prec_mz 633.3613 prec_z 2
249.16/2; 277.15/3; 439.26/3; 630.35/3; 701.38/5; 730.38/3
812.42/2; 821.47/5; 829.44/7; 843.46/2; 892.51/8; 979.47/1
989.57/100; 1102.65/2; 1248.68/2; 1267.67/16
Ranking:
* YLPAFEK[Carboxymethyl]VLK: 0.35
Observed mass: 1264.708 Da
Fragment ions: 989.57 [y(8)]; 892.51 [y(7)]; 821.47 [y(6)]; 730.38 [internal PAFEK[Carboxymethyl]V]; 277.15 [b(2)]; 249.16 [a(2)]; 1102.65 [y(9)]

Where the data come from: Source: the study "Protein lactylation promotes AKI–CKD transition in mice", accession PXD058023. The specimen is from Mus musculus. Sample details: material: kidney. Digestion: trypsin. The instrument used was timsTOF Pro. Fragments with a clear isotope pattern were recalculated as singly charged ions.